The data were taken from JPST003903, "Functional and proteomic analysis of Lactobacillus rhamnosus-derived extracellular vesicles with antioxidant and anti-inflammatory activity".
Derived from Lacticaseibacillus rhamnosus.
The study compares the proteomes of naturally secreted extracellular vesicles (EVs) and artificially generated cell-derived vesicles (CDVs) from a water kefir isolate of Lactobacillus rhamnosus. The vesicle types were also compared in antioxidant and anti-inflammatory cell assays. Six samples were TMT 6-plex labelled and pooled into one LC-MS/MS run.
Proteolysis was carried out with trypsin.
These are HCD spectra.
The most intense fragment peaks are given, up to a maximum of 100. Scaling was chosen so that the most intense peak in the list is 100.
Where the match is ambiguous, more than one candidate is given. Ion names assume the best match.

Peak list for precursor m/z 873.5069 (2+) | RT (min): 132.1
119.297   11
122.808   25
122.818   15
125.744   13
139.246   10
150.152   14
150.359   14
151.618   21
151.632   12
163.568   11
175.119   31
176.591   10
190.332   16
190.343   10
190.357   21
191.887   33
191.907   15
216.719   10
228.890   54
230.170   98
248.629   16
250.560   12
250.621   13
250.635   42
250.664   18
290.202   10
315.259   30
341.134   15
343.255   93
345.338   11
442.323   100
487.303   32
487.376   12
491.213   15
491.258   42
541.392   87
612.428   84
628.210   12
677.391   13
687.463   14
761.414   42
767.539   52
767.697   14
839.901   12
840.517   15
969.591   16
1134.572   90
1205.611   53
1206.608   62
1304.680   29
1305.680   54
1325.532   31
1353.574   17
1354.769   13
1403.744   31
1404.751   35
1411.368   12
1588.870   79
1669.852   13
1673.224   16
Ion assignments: 175.119 y1 +R; 1134.572 y11; 1205.611 y12 +A; 1304.680 y13 +V; 1403.744 y14 +V; 343.255 b1 +[TMT6plex]-L; 442.323 b2 +V; 541.392 b3 +V; 612.428 b4 +A; 840.517 b6 +PM; 315.259 a1; 230.170 whole tag; 1206.608 y12 M+1; 1404.751 y14 M+1
Top candidate: [TMT6plex]-LVVAPMAGVTNAAFR
Conf.: strong
Close rivals: n/a
Modified residues: a TMT 6/10/11-plex tag on the N-terminus; Formula: C76[13C]4H133N20[15N]O20S; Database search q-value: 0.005; Species: Lacticaseibacillus rhamnosus; Neutral mass: 1744.999 Da; Residues the ladder does not order: P5-M6, A7-F14